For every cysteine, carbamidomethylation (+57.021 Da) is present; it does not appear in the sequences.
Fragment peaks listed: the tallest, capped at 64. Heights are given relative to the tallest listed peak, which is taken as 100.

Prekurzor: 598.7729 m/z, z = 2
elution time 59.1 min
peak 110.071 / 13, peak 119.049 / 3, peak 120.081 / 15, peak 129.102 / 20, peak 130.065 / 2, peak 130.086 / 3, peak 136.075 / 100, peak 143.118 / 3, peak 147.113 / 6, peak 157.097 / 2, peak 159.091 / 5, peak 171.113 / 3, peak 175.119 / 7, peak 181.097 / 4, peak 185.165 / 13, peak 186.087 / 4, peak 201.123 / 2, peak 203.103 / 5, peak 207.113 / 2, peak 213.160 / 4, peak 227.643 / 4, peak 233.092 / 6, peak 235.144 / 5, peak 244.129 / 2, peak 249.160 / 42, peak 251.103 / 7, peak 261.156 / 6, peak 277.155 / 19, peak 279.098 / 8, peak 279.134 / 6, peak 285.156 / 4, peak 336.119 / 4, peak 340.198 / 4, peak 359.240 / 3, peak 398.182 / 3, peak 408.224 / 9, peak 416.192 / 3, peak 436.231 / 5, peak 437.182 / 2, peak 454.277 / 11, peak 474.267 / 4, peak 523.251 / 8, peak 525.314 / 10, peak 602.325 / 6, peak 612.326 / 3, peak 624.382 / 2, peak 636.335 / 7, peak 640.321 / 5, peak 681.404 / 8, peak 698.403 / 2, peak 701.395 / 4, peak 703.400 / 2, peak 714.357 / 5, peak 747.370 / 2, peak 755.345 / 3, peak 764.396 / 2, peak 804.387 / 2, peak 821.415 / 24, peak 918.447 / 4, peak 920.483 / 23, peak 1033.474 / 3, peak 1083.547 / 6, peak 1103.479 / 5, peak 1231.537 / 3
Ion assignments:
136.075  imm(Y)
120.081  imm(F)
110.071  imm(H)
279.098  b2
251.103  a2
279.134  y2
436.231  ANLH internal
714.357  y6
918.447  y8
336.119  b3
416.192  y3
1033.474  y9
398.182  y3-H2O
Top candidate: YDGFANLHPY [likely, 80%]
Observed mass: 1195.531 Da

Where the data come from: Protein cleavage by trypsin. Fragmentation was carried out by HCD, with Orbitrap Exploris 480 as the instrument.